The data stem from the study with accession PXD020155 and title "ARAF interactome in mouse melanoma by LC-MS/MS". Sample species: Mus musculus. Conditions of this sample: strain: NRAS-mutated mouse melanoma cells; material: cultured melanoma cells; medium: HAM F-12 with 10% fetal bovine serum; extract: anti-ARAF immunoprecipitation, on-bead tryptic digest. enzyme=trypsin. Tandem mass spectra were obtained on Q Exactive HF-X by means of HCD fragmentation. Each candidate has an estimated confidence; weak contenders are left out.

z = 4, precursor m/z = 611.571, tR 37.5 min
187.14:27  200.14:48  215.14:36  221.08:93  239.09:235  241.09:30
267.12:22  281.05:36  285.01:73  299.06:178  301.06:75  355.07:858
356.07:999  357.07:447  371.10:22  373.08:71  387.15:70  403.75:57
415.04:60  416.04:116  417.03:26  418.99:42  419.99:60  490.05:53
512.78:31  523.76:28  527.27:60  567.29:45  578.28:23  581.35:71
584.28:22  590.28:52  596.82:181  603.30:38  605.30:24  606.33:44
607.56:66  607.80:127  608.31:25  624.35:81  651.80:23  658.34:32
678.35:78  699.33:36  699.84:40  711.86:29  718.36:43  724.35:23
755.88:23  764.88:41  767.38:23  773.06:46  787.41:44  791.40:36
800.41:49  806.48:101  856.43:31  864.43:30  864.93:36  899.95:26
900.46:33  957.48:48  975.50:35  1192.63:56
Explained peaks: y5 = 581.35, y7 +PK = 806.48, y7^2+ = 403.75, y11 = 1192.63, y11^2+ = 596.82, y12^2+ +Y = 678.35, b6 = 624.35, b7 +Y = 787.41, b9 +ST = 975.50, b13^2+ = 718.36, b6-18 = 606.33, b8-18 = 856.43, b9-18 = 957.48
Assignment: VRSPPSYSTLYPSSDPKPSHLK
Match probability: 90%
Other possibilities: -
Share of listed intensity explained: 15%
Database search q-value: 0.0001
Source protein: Synaptopodin (Synpo, Q8CC35)
Protein's organism: Mus musculus
Measured neutral mass: 2442.255 Da
Stretches of unproven order: V1-S6, S8-T9, P12-S13, S14-D15, P16-K17, P18-K22